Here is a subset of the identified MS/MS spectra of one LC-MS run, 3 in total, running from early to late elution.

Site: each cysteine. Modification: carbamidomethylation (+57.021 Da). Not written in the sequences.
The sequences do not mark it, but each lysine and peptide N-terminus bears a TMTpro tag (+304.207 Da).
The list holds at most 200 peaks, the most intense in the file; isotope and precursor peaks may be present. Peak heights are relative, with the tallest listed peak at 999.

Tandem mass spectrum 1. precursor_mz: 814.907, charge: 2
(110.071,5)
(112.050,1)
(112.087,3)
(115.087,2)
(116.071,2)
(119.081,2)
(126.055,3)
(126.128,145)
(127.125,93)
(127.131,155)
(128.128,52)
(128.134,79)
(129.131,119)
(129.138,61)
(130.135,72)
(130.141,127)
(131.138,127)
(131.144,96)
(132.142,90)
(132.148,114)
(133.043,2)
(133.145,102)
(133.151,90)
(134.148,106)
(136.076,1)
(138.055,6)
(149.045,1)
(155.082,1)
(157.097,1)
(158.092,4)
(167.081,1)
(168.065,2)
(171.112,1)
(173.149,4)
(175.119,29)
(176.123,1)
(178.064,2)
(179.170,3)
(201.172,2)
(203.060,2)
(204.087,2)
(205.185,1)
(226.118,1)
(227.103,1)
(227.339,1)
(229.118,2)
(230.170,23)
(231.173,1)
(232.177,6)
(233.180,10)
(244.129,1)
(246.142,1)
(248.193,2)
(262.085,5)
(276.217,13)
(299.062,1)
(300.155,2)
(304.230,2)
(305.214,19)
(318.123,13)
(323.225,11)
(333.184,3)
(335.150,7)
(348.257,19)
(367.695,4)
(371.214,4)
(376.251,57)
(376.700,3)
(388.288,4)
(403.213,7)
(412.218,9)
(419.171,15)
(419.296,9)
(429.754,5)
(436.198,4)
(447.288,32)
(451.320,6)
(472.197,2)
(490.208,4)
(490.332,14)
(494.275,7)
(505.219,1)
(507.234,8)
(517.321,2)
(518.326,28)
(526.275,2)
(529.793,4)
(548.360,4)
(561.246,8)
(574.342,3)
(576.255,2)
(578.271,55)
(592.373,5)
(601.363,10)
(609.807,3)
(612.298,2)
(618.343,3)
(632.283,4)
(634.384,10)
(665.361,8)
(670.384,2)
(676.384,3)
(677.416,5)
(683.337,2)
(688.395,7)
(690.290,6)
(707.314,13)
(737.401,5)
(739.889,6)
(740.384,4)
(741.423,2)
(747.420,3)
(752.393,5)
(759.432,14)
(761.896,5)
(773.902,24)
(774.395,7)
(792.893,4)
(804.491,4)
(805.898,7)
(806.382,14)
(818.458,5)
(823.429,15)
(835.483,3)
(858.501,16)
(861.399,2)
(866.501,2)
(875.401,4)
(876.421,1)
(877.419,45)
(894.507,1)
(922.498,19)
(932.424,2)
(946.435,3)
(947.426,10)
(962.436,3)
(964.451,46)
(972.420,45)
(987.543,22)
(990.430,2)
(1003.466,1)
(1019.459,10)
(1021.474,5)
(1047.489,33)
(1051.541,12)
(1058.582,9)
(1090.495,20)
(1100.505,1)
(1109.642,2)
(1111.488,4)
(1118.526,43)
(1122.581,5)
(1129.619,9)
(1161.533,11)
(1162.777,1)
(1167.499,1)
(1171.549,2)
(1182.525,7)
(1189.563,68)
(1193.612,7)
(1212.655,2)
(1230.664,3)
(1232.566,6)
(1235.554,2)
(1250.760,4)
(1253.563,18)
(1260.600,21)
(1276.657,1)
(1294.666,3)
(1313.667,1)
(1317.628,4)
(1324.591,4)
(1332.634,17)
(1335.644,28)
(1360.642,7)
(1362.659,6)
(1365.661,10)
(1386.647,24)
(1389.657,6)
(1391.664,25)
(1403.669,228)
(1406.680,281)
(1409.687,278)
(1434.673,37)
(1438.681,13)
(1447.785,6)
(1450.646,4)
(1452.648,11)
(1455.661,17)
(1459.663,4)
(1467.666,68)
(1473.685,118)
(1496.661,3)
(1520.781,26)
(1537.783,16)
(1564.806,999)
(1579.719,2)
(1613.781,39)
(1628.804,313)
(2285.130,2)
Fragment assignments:
| m/z | ion |
|---|---|
| 112.087 | imm(R-NH3) |
| 126.128 | tag reporter |
| 127.125 | tag reporter |
| 127.131 | tag reporter |
| 128.128 | tag reporter |
| 128.134 | tag reporter |
| 129.131 | tag reporter |
| 129.138 | tag reporter |
| 130.135 | tag reporter |
| 130.141 | tag reporter |
| 131.138 | tag reporter |
| 131.144 | tag reporter |
| 132.142 | tag reporter |
| 132.148 | tag reporter |
| 133.043 | imm(C(cam)) |
| 133.145 | tag reporter |
| 133.151 | tag reporter |
| 134.148 | tag reporter |
| 158.092 | y1-NH3 |
| 175.119 | y1 |
| 176.123 | y1 M+1 |
| 305.214 | tag ion |
| 318.123 | y2-NH3 |
| 335.150 | y2 |
| 348.257 | a1 |
| 376.251 | b1 |
| 419.171 | y3-NH3 |
| 419.296 | a2 |
| 436.198 | y3 |
| 447.288 | b2 |
| 490.208 | y4-NH3 |
| 490.332 | a3 |
| 507.234 | y4 |
| 518.326 | b3 |
| 561.246 | y5-NH3 |
| 578.271 | y5 |
| 601.363 | b4-CH4SO |
| 665.361 | b4 |
| 688.395 | b5-CH4SO |
| 690.290 | y6-NH3 |
| 707.314 | y6 |
| 752.393 | b5 |
| 759.432 | b6-CH4SO |
| 805.898 | p-H2O 2+ |
| 806.382 | y7 |
| 823.429 | b6 |
| 858.501 | b7-CH4SO |
| 877.419 | y8 |
| 894.507 | a7 |
| 922.498 | b7 |
| 946.435 | y9-H2O |
| 947.426 | y9-NH3 |
| 964.451 | y9 |
| 987.543 | b8-CH4SO |
| 1047.489 | y10-CH4SO |
| 1051.541 | b8 |
| 1058.582 | b9-CH4SO |
| 1111.488 | y10 |
| 1118.526 | y11-CH4SO |
| 1122.581 | b9 |
| 1129.619 | b10-CH4SO |
| 1182.525 | y11 |
| 1189.563 | y12-CH4SO |
| 1193.612 | b10 |
| 1230.664 | b11-CH4SO |
| 1235.554 | y12-H2O |
| 1253.563 | y12 |
| 1276.657 | b11-H2O |
| 1294.666 | b11 |
| 1628.804 | p |
Putative peptide: AAAM[+15.9949]SAVEAATCR
Match confidence: high, 90%
Modifications: oxidation on M4
Elemental formula: C59[13C]7H114N18[15N]2O23S2
Calculated monoisotopic mass: 1627.7983 Da
Explained intensity: 50%
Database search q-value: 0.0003
Neutral mass: 1627.799 Da

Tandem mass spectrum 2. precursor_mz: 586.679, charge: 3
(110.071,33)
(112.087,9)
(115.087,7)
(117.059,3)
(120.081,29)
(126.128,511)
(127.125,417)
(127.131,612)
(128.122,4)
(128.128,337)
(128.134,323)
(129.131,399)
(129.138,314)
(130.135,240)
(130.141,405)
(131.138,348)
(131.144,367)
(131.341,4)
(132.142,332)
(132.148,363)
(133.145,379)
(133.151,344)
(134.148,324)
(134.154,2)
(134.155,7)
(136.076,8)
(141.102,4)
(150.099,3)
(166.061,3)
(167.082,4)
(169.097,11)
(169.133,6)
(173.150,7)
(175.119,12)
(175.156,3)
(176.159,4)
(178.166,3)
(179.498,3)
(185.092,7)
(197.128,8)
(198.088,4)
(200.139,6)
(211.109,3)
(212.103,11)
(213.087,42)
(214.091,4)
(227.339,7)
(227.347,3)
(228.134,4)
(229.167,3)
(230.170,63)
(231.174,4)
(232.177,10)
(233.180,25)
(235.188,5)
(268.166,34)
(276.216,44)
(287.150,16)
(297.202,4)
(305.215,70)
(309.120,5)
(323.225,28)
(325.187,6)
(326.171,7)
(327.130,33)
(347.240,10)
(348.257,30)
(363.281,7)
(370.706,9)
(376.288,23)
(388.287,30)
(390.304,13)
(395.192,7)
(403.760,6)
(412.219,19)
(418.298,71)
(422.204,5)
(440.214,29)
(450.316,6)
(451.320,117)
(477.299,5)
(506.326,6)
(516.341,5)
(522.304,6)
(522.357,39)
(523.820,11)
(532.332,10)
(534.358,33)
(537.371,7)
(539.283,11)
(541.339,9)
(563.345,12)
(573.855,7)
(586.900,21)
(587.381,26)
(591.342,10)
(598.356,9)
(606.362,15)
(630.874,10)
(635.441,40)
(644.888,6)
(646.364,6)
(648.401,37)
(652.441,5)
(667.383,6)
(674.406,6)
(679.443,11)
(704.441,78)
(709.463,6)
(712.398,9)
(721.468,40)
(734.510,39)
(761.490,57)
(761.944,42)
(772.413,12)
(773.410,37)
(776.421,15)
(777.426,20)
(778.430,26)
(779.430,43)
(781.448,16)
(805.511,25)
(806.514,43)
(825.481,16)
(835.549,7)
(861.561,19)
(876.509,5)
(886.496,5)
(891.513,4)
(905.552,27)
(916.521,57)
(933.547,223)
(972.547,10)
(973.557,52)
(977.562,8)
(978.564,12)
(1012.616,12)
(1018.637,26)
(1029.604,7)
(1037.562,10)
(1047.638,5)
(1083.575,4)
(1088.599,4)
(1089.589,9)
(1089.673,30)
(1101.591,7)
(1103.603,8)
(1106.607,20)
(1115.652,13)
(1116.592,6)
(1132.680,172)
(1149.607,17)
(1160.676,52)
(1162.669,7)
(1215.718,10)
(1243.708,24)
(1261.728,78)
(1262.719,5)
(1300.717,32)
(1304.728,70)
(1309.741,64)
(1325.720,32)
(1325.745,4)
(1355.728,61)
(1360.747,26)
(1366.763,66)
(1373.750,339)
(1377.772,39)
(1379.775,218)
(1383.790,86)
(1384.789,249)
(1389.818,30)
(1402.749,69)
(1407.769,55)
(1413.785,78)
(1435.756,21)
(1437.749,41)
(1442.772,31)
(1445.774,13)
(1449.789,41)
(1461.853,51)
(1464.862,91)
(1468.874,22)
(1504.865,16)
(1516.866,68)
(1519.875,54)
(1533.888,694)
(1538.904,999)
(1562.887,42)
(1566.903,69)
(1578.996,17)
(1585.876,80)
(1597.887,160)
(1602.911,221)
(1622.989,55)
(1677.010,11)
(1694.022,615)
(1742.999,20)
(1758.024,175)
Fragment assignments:
| m/z | ion |
|---|---|
| 112.087 | imm(R-NH3) |
| 120.081 | imm(F) |
| 126.128 | tag reporter |
| 127.125 | tag reporter |
| 127.131 | tag reporter |
| 128.122 | tag reporter |
| 128.128 | tag reporter |
| 128.134 | tag reporter |
| 129.131 | tag reporter |
| 129.138 | tag reporter |
| 130.135 | tag reporter |
| 130.141 | tag reporter |
| 131.138 | tag reporter |
| 131.144 | tag reporter |
| 132.142 | tag reporter |
| 132.148 | tag reporter |
| 133.145 | tag reporter |
| 133.151 | tag reporter |
| 134.148 | tag reporter |
| 134.154 | tag reporter |
| 134.155 | tag reporter |
| 305.215 | tag ion |
| 390.304 | a1 |
| 418.298 | b1 |
| 451.320 | y1 |
| 523.820 | b6 2+ |
| 534.358 | y2-CH4SO |
| 537.371 | a2 |
| 598.356 | y2 |
| 648.401 | y3-CH4SO |
| 704.441 | b3-NH3 |
| 712.398 | y3 |
| 721.468 | b3 |
| 825.481 | y4 |
| 876.509 | y5-CH4SO |
| 905.552 | a5 |
| 916.521 | b5-NH3 |
| 933.547 | b5 |
| 973.557 | y6-CH4SO |
| 1029.604 | b6-NH3 |
| 1037.562 | y6 |
| 1132.680 | a7 |
| 1160.676 | b7 |
| 1243.708 | b8-CH4SO |
| 1758.024 | p |
Putative peptide: LFRPDLNM[+15.9949]K
Match confidence: high, 90%
Modifications: oxidation on M8
Elemental formula: C67[13C]14H134N16[15N]4O20S
Calculated monoisotopic mass: 1757.0155 Da
Explained intensity: 53%
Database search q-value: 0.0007
Neutral mass: 1757.015 Da

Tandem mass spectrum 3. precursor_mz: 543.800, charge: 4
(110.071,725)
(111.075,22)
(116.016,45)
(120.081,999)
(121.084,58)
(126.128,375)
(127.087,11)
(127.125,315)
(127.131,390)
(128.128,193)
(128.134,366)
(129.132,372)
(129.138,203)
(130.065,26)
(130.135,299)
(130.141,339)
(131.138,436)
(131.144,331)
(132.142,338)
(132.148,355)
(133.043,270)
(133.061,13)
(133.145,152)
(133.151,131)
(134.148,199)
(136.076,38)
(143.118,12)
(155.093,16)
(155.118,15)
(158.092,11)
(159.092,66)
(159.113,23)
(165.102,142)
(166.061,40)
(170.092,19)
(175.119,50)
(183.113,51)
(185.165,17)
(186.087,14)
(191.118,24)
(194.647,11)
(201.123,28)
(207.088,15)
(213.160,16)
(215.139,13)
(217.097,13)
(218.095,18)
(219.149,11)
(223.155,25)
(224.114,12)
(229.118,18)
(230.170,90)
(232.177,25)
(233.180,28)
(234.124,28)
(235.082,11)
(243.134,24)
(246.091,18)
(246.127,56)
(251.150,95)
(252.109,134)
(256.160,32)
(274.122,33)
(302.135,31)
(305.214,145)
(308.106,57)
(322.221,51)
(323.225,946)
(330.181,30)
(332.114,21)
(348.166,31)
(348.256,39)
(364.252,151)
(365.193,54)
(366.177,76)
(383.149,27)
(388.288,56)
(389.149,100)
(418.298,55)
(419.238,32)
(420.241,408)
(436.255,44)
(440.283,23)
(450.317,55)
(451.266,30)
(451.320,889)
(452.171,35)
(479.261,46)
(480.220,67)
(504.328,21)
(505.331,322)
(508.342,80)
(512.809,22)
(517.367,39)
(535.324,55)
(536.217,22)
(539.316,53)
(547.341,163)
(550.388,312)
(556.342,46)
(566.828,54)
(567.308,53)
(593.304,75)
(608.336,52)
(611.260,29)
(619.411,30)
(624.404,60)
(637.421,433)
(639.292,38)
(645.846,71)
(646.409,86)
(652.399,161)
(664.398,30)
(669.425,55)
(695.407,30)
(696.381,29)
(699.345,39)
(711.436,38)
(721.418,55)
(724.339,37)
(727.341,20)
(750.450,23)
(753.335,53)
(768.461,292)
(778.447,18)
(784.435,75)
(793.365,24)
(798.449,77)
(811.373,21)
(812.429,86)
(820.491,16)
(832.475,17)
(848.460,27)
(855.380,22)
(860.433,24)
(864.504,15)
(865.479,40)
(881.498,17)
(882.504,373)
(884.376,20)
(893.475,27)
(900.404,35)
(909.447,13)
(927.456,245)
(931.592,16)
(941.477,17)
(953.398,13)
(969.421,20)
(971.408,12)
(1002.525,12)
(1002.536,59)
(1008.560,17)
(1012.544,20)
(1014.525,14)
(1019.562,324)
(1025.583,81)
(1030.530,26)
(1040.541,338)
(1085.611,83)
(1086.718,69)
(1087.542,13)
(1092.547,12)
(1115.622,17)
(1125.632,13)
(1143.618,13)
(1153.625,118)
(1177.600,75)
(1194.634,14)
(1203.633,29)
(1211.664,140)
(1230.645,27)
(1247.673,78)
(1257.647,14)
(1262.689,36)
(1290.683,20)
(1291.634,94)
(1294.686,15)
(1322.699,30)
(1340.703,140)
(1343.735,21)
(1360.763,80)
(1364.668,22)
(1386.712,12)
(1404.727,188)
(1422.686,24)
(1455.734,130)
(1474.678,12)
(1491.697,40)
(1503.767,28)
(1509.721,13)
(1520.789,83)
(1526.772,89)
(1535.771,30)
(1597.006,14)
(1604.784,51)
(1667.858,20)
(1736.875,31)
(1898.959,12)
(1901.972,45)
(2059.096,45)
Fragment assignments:
| m/z | ion |
|---|---|
| 110.071 | imm(H) |
| 111.075 | imm(H) M+1 |
| 120.081 | imm(F) |
| 121.084 | imm(F) M+1 |
| 126.128 | tag reporter |
| 127.125 | tag reporter |
| 127.131 | tag reporter |
| 128.128 | tag reporter |
| 128.134 | tag reporter |
| 129.132 | tag reporter |
| 129.138 | tag reporter |
| 130.135 | tag reporter |
| 130.141 | tag reporter |
| 131.138 | tag reporter |
| 131.144 | tag reporter |
| 132.142 | tag reporter |
| 132.148 | tag reporter |
| 133.043 | imm(C(cam)) |
| 133.145 | tag reporter |
| 133.151 | tag reporter |
| 134.148 | tag reporter |
| 201.123 | int LD-CO |
| 218.095 | int NM-CO |
| 223.155 | int IH-CO |
| 224.114 | int HN-CO |
| 229.118 | int LD |
| 246.091 | int NM |
| 246.127 | int CL-CO |
| 251.150 | int IH |
| 252.109 | int HN |
| 274.122 | int CL |
| 305.214 | tag ion |
| 308.106 | int FC |
| 365.193 | int IHN |
| 366.177 | int DIH |
| 383.149 | int HNM |
| 389.149 | int CLD |
| 418.298 | b1 |
| 451.320 | y1 |
| 479.261 | int LDIH |
| 480.220 | int DIHN |
| 505.331 | b2 |
| 536.217 | int FCLD |
| 550.388 | y2 |
| 566.828 | y7 2+ |
| 619.411 | y3-H2O |
| 624.404 | a3 |
| 637.421 | y3 |
| 645.846 | b8 2+ |
| 652.399 | b3 |
| 750.450 | y4-H2O |
| 768.461 | y4 |
| 784.435 | a4 |
| 812.429 | b4 |
| 865.479 | y5-NH3 |
| 882.504 | y5 |
| 1002.536 | y6-NH3 |
| 1012.544 | a6 |
| 1019.562 | y6 |
| 1040.541 | b6 |
| 1115.622 | y7-NH3 |
| 1125.632 | a7 |
| 1153.625 | b7 |
| 1230.645 | y8-NH3 |
| 1247.673 | y8 |
| 1262.689 | a8 |
| 1290.683 | b8 |
| 1343.735 | y9-NH3 |
| 1360.763 | y9 |
| 1386.712 | b9-H2O |
| 1404.727 | b9 |
| 1503.767 | y10-NH3 |
| 1520.789 | y10 |
| 1535.771 | b10 |
| 1604.784 | b11-H2O |
| 1667.858 | y11 |
| 1736.875 | y12-H2O |
Putative peptide: ISFCLDIHNMSVK
Match confidence: very high, 99%
Modifications: only the fixed ones
Elemental formula: C84[13C]14H160N20[15N]4O26S2
Calculated monoisotopic mass: 2171.1728 Da
Explained intensity: 67%
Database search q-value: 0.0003
Neutral mass: 2171.171 Da

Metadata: Sample from Rattus norvegicus. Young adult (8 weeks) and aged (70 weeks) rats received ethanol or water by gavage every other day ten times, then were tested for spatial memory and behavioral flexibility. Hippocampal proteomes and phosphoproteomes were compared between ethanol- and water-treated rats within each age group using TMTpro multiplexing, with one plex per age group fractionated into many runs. Sample conditions: material: hippocampus; time: young adult (8 weeks old at start); tmt mix: ethanol gavage and water gavage rats; fraction: 19. Digested with trypsin. Source instrument: Q Exactive HF.